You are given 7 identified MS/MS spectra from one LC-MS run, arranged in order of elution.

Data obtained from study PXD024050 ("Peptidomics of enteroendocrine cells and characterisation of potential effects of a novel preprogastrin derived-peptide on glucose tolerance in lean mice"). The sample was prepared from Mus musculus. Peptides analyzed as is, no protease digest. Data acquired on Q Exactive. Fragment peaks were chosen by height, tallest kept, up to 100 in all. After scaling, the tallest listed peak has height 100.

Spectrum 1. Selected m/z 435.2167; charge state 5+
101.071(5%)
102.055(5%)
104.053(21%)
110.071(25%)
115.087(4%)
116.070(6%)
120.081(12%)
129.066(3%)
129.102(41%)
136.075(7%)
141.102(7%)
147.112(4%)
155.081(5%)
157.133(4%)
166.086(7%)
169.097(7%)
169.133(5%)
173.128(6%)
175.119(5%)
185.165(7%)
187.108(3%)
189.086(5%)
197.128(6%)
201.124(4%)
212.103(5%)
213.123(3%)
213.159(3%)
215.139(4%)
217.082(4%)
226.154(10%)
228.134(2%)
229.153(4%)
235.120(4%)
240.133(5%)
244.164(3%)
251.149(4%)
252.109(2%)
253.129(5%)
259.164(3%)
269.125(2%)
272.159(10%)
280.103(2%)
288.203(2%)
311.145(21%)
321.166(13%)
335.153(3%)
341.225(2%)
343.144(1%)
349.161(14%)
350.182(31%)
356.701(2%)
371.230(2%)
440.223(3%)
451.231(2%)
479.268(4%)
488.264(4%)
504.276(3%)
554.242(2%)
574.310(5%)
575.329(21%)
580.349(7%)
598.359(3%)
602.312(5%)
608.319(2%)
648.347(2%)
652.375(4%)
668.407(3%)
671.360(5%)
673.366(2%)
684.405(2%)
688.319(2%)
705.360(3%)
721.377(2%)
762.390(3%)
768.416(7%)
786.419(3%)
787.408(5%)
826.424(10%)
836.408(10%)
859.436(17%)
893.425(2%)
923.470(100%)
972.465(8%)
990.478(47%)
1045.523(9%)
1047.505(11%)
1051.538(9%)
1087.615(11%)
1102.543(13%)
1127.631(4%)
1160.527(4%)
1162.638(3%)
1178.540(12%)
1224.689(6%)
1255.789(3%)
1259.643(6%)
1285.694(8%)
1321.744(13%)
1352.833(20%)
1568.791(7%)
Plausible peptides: {"MPGGPKPGGGPGMGAPGGHPKPPH": 0.90}
Precursor error: -2.1 ppm
Share of listed intensity explained: 42%
Backbone bonds with an ion: 11 of 23
Observed mass: 2171.047 Da
Annotated peaks: 253.129 is y2+ +PH; 350.182 is y3+ +P; 575.329 is y5+ +PK; 356.701 is y6++ +H; 826.424 is y8+ +GG; 923.470 is y9+ +P; 1051.538 is y11+ +GA; 343.144 is b4+; 836.408 is b10+; 990.478 is b12+ +PG; 1178.540 is b14+ +MG; 235.120 is y2-H2O+; 972.465 is b12-H2O+; 1160.527 is b14-H2O+; 212.103 is int PGG; 252.109 is int GGH; 269.125 is int PGGG; 349.161 is int PGGH; 574.310 is int PGGHPK; 104.053 is immonium M; 110.071 is immonium H

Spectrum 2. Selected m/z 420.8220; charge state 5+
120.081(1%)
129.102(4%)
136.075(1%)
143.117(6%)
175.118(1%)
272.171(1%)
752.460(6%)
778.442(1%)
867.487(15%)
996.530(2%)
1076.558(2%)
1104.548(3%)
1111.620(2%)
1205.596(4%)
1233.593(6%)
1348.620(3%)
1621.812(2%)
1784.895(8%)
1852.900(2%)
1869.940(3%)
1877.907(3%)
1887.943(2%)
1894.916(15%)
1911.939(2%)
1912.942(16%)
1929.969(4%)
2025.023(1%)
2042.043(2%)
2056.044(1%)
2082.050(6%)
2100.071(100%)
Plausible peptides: {"GLQYRGRGSEEDRAPRPR": 0.90}
Precursor error: +0.2 ppm
Share of listed intensity explained: 79%
Backbone bonds with an ion: 6 of 17
Observed mass: 2099.074 Da
Annotated peaks: 175.118 is y1+ +R; 272.171 is y2+ +P; 752.460 is y6+; 867.487 is y7+ +D; 996.530 is y8+ +E; 1929.969 is y16+; 1104.548 is b10+; 1233.593 is b11+ +E; 1348.620 is b12+ +D; 1621.812 is y14-NH3+; 1784.895 is y15-NH3+; 1912.942 is y16-NH3+; 143.117 is a2+; 1076.558 is a10+; 1205.596 is a11+; 2100.071 is precursor+; 136.075 is immonium Y

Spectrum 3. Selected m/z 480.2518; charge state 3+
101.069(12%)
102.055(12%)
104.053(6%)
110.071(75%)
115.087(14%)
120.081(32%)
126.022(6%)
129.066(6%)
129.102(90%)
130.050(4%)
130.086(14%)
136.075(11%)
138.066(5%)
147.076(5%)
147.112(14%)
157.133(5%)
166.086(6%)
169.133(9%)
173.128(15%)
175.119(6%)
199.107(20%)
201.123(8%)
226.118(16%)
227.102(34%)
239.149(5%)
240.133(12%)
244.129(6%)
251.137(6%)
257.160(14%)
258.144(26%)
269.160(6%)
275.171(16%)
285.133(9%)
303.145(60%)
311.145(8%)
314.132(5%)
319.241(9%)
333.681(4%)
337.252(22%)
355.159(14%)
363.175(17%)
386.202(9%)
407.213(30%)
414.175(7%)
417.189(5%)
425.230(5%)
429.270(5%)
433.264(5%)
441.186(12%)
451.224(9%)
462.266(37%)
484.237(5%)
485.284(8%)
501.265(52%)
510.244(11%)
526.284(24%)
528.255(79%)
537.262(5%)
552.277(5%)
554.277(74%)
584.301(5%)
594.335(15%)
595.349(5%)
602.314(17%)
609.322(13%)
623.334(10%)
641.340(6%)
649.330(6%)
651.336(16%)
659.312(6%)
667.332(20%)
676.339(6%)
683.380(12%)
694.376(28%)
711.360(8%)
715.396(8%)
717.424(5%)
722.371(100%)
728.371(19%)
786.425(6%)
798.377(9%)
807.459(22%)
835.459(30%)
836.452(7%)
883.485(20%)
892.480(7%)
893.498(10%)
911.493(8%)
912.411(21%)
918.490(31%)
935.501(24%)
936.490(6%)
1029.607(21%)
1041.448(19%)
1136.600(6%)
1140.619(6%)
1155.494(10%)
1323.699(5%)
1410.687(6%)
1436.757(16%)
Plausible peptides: {"KKNNPESLPQHF": 0.99}
Precursor error: -2.0 ppm
Share of listed intensity explained: 27%
Backbone bonds with an ion: 7 of 11
Observed mass: 1437.734 Da
Annotated peaks: 166.086 is y1+ +F; 303.145 is y2+ +H; 528.255 is y4+ +PQ; 641.340 is y5+ +L; 728.371 is y6+ +S; 129.102 is b2++ +KK; 485.284 is b4+ +NN; 911.493 is b8+; 1136.600 is b10+ +PQ; 285.133 is y2-H2O+; 414.175 is y3-NH3+; 510.244 is y4-H2O+; 314.132 is int PES; 363.175 is int PQH; 102.055 is immonium E; 110.071 is immonium H; 120.081 is immonium F

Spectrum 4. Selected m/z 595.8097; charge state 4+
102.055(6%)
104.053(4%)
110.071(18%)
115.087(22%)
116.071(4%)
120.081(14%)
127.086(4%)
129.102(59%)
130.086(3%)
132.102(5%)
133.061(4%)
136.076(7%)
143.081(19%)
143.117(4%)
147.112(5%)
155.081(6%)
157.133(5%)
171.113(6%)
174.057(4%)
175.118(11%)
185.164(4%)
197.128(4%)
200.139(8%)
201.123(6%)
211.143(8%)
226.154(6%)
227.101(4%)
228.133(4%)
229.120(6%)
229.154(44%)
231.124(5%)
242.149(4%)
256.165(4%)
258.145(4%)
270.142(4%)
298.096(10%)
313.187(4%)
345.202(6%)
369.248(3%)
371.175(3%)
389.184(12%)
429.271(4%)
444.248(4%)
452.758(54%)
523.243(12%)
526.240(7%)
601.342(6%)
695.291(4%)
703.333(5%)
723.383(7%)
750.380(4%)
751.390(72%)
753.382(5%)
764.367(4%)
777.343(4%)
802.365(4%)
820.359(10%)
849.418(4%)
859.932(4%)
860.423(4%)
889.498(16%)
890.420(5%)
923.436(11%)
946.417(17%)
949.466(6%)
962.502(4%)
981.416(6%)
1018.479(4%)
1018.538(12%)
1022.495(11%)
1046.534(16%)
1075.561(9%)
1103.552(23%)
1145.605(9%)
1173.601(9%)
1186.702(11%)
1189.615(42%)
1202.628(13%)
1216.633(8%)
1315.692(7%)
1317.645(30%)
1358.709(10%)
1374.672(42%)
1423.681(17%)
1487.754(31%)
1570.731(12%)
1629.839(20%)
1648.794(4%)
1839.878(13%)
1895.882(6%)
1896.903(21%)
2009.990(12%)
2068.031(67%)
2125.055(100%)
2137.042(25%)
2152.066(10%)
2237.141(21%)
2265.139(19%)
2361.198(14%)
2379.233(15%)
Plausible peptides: {"AALGPGSKKPEGAGHVGDPKHC[Carbamidomethyl]PL": 0.90}
Precursor error: -0.9 ppm
Share of listed intensity explained: 37%
Backbone bonds with an ion: 11 of 23
Observed mass: 2379.210 Da
Annotated peaks: 132.102 is y1+ +L; 229.154 is y2+ +P; 389.184 is y3+ +C[Carbamidomethyl]; 526.240 is y4+ +H; 751.390 is y6+ +PK; 923.436 is y8+ +GD; 1022.495 is y9+ +V; 1570.731 is y15+; 2068.031 is y20+; 2125.055 is y21+ +G; 143.081 is b2+ +AA; 256.165 is b3+ +L; 313.187 is b4+ +G; 1358.709 is b15+; 1629.839 is b18+ +VGD; 2152.066 is b22+; 750.380 is b23+++ +P; 211.143 is y2-H2O+; 371.175 is y3-H2O+; 115.087 is a2+; 242.149 is int ALG; 523.243 is int PKHC[Carbamidomethyl]; 102.055 is immonium E; 110.071 is immonium H

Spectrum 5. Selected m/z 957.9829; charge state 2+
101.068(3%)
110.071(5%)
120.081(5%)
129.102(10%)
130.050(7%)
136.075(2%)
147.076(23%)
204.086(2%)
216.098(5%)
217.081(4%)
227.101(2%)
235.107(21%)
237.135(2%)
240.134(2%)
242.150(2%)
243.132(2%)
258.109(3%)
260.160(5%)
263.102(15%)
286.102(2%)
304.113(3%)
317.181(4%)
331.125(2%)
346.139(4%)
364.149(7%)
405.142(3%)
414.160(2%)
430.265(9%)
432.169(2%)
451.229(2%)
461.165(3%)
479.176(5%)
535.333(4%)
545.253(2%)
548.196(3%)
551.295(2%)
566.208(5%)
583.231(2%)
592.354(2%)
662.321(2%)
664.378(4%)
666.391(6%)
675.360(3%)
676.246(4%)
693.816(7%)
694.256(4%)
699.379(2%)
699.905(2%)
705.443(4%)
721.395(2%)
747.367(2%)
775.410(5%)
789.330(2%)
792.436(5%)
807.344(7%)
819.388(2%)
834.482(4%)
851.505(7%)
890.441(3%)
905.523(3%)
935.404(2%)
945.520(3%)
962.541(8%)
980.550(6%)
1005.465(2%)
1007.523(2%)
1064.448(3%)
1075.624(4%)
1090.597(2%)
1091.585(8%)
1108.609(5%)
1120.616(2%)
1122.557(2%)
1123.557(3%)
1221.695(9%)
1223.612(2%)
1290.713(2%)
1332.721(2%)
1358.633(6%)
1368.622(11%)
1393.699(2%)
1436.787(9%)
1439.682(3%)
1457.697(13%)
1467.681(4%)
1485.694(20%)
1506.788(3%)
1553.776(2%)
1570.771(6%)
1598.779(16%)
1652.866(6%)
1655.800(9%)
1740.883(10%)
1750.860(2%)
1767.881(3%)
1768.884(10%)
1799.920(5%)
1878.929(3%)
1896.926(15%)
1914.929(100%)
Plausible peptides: {"DFTDSQLQEGKHVIGLQ": 0.99}
Precursor error: +1.5 ppm
Share of listed intensity explained: 57%
Backbone bonds with an ion: 15 of 16
Observed mass: 1913.951 Da
Annotated peaks: 147.076 is y1+ +Q; 260.160 is y2+ +L; 317.181 is y3+ +G; 430.265 is y4+ +I; 666.391 is y6+ +HV; 851.505 is y8+ +GK; 980.550 is y9+ +E; 1108.609 is y10+ +Q; 1221.695 is y11+ +L; 1436.787 is y13+ +SQ; 1652.866 is y15+ +TD; 1799.920 is y16+ +F; 263.102 is b2+ +DF; 364.149 is b3+ +T; 479.176 is b4+ +D; 566.208 is b5+ +S; 807.344 is b7+ +QL; 935.404 is b8+ +Q; 1064.448 is b9+ +E; 693.816 is b12++ +GKH; 1485.694 is b13+ +V; 1598.779 is b14+ +I; 1655.800 is b15+ +G; 1768.884 is b16+ +L; 130.050 is y1-NH3+; 242.150 is y2-H2O+; 243.132 is y2-NH3+; 834.482 is y8-NH3+; 962.541 is y9-H2O+; 1090.597 is y10-H2O+; 1091.585 is y10-NH3+; 1332.721 is y12-NH3+; 346.139 is b3-H2O+; 461.165 is b4-H2O+; 548.196 is b5-H2O+; 1368.622 is b12-H2O+; 1467.681 is b13-H2O+; 1750.860 is b16-H2O+; 235.107 is a2+; 1457.697 is a13+; 1740.883 is a16+; 216.098 is int SQ; 217.081 is int TD; 237.135 is int HV; 258.109 is int QE; 286.102 is int TDS-H2O; 304.113 is int TDS; 331.125 is int DSQ; 432.169 is int TDSQ; 110.071 is immonium H; 120.081 is immonium F

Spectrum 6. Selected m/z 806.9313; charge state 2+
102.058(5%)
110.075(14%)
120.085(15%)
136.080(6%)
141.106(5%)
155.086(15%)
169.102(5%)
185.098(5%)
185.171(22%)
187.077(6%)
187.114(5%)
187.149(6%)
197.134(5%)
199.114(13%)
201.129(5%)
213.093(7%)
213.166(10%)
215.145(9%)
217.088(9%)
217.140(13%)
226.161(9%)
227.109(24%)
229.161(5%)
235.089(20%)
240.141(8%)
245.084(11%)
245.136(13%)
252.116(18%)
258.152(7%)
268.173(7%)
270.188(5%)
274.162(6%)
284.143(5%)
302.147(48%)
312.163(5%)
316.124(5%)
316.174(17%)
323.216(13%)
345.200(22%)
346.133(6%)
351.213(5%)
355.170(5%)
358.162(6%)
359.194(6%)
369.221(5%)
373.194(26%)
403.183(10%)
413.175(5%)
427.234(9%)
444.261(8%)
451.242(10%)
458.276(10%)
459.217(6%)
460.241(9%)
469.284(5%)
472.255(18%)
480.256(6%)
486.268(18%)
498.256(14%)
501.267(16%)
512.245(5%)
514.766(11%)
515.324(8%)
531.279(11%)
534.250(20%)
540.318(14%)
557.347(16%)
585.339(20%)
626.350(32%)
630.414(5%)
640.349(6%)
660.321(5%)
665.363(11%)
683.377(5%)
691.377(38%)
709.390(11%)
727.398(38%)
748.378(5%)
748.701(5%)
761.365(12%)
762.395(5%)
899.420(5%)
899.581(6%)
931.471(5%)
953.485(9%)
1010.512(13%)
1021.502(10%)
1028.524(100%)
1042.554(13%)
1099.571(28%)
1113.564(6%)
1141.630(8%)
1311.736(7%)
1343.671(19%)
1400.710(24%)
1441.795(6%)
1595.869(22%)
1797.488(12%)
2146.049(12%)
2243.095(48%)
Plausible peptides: {"LVGPFAPGITEKTPEG": 0.99}
Precursor error: -1.7 ppm
Share of listed intensity explained: 27%
Backbone bonds with an ion: 10 of 15
Observed mass: 1611.848 Da
Annotated peaks: 403.183 is y4+; 531.279 is y5+ +K; 660.321 is y6+ +E; 761.365 is y7+ +T; 931.471 is y9+ +GI; 1028.524 is y10+ +P; 514.766 is y10++; 1099.571 is y11+ +A; 1343.671 is y13+ +PF; 1400.710 is y14+ +G; 585.339 is b6+; 1311.736 is b13+; 1010.512 is y10-H2O+; 557.347 is a6+; 359.194 is int TEK; 460.241 is int TEKT; 498.256 is int PGITE; 626.350 is int PGITEK

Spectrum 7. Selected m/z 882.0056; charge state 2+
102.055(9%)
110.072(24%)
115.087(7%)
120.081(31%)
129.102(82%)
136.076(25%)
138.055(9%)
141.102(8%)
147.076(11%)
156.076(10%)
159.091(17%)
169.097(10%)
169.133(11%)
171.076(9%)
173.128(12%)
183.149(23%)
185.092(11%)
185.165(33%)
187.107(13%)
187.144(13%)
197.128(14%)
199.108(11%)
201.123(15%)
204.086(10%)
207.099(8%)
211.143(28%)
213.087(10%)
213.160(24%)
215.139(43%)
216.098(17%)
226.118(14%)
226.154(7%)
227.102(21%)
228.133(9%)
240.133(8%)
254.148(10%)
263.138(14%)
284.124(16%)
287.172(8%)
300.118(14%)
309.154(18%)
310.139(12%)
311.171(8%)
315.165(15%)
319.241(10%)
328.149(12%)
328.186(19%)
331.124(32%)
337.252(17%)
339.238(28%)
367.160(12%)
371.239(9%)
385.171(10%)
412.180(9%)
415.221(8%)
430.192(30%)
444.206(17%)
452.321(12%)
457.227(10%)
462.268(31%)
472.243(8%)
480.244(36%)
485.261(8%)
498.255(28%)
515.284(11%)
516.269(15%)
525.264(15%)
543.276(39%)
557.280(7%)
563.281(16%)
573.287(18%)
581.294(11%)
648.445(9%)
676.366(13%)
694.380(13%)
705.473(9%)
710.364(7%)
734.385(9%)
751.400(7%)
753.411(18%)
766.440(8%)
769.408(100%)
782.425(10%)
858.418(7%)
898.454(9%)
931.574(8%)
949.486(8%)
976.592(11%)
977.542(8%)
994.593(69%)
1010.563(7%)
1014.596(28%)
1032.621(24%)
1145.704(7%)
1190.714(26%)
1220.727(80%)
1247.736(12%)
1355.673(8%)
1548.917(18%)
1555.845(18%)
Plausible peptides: {"VLDSGAPIKIPVGPETLG": 0.99}
Precursor error: +5.1 ppm
Share of listed intensity explained: 44%
Backbone bonds with an ion: 9 of 17
Observed mass: 1761.997 Da
Annotated peaks: 516.269 is y5+; 573.287 is y6+ +G; 769.408 is y8+ +PV; 1220.727 is y12+; 213.160 is b2+ +VL; 328.186 is b3+ +D; 415.221 is b4+ +S; 472.243 is b5+ +G; 543.276 is b6+ +A; 753.411 is b8+ +PI; 994.593 is b10+ +KI; 1190.714 is b12+ +PV; 1247.736 is b13+ +G; 498.255 is y5-H2O+; 751.400 is y8-H2O+; 525.264 is b6-H2O+; 976.592 is b10-H2O+; 185.165 is a2+; 515.284 is a6+; 216.098 is int SGA; 226.118 is int GAP; 254.148 is int PVG; 284.124 is int GPE; 310.139 is int PET-H2O; 328.149 is int PET; 331.124 is int DSGA; 339.238 is int PIK; 385.171 is int GPET; 452.321 is int PIKI; 480.244 is int PVGPE; 581.294 is int PVGPET; 648.445 is int PIKIPV; 102.055 is immonium E